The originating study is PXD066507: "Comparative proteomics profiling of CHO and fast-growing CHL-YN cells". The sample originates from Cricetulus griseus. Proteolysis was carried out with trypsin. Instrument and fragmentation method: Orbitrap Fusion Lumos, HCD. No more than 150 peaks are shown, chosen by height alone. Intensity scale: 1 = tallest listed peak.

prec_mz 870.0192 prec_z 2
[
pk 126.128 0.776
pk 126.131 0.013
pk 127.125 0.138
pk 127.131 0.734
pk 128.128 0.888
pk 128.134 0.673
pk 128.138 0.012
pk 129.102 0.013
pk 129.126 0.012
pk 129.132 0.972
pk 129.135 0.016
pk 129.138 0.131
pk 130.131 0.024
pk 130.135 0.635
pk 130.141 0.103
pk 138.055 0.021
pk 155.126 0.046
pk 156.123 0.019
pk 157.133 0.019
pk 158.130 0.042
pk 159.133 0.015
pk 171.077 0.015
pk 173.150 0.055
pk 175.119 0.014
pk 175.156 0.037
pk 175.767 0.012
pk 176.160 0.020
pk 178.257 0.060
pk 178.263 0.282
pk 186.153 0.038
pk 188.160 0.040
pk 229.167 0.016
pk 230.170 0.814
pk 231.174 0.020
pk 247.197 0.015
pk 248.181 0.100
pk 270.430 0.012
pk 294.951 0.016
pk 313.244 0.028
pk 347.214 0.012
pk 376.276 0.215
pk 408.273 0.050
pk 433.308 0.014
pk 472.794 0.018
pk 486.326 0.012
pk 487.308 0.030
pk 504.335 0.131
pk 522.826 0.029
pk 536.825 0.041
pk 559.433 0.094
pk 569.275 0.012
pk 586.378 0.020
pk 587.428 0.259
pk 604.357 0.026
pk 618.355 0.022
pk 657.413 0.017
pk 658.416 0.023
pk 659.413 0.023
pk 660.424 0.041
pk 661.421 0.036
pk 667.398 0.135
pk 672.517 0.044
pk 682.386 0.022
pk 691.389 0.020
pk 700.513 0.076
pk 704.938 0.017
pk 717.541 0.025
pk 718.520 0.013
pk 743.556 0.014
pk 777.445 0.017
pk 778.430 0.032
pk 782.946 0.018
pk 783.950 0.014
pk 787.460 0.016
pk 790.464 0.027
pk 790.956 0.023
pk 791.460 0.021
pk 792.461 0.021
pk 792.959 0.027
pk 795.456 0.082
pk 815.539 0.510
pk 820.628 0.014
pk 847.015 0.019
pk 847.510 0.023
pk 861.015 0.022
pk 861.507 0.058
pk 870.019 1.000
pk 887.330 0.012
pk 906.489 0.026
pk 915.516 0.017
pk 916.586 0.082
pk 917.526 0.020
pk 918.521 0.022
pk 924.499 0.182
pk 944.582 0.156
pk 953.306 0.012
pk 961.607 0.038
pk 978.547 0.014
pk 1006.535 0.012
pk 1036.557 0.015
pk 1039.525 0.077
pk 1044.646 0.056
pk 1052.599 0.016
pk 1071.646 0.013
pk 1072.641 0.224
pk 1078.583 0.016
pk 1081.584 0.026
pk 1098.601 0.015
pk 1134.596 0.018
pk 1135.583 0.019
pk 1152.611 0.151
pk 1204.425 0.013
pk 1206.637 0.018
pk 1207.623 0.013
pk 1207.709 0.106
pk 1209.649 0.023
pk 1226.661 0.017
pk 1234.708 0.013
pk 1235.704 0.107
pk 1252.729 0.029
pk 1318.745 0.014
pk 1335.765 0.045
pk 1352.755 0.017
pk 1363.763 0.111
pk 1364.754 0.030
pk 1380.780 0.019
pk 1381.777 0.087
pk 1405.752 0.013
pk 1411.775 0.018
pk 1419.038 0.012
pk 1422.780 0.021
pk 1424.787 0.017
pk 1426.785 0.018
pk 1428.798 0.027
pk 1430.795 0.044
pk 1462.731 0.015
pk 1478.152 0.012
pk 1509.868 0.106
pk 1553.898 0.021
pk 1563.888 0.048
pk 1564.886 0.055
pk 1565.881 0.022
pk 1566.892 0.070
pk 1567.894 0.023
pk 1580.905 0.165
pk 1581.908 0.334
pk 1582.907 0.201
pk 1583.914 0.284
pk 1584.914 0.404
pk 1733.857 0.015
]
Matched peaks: 376.276 = y1, 504.335 = y2, 667.398 = y3, 795.456 = y4, 924.499 = y5, 1039.525 = y6, 1152.611 = y7, 587.428 = b1, 700.513 = b2, 815.539 = b3, 944.582 = b4, 472.794 = b4^2, 1072.641 = b5, 536.825 = b5^2, 1235.704 = b6, 618.355 = b6^2, 1363.763 = b7, 682.386 = b7^2, 486.326 = y2-H2O, 487.308 = y2-NH3, 777.445 = y4-H2O, 778.430 = y4-NH3, 906.489 = y5-H2O, 1134.596 = y7-H2O, 1135.583 = y7-NH3, 559.433 = a1, 672.517 = a2, 916.586 = a4, 1044.646 = a5, 1207.709 = a6, 1335.765 = a7, 861.015 = precursor-H2O^2, 861.507 = precursor-NH3^2, 870.019 = precursor^2, 230.170 = whole tag, 126.128 = reporter, 126.131 = reporter, 127.125 = reporter, 127.131 = reporter, 128.128 = reporter, 128.134 = reporter, 128.138 = reporter, 129.126 = reporter, 129.132 = reporter, 129.135 = reporter, 129.138 = reporter, 130.131 = reporter, 130.135 = reporter, 130.141 = reporter, 231.174 = whole tag isotope
Proposed peptides:
1. [+229.1629]-K[+229.1629]LDEQYQK[+229.1629], probability 0.99
PTMs: a TMT 6/10/11-plex tag on the N-terminus, a TMT 6/10/11-plex tag on K1 and a TMT 6/10/11-plex tag on K8; Mass error: +0.3 ppm; Bond coverage: 7 of 7; Observed mass: 1738.024 Da